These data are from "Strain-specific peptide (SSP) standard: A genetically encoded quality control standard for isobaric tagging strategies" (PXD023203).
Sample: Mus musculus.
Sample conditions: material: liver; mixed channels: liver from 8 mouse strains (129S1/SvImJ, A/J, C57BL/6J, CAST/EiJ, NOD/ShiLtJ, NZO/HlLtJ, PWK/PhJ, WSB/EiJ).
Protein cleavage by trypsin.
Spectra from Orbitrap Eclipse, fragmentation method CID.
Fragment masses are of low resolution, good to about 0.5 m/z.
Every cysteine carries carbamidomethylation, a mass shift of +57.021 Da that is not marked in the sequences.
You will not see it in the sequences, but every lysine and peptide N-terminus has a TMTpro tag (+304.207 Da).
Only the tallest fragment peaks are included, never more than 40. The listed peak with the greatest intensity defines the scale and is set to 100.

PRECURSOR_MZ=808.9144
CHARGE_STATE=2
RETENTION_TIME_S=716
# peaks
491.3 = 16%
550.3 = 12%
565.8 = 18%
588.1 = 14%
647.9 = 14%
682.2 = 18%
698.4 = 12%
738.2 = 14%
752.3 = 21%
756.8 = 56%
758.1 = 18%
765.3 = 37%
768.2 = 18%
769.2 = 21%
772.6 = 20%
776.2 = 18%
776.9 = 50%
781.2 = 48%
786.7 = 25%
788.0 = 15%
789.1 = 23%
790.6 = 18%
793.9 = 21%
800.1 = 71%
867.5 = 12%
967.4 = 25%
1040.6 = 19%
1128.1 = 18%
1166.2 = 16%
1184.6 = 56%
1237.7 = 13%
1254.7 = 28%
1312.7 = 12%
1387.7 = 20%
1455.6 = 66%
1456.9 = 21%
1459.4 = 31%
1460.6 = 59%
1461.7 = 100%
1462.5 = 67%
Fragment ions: 1184.6 [y11], 752.3 [b4], 967.4 [b6], 1254.7 [b9], 1237.7 [b9-NH3], 800.1 [parent-H2O^2+]
Candidate sequences:
* QGYVTNTGETSR, probability 0.90
Elemental formula: C61[13C]7H110N18[15N]2O25; Matched intensity: 18%; Backbone bonds with an ion: 4 of 11; Protein's organism: Mus musculus; Order taken from the database: G2-V4, T5-N6, T7-E9, T10-R12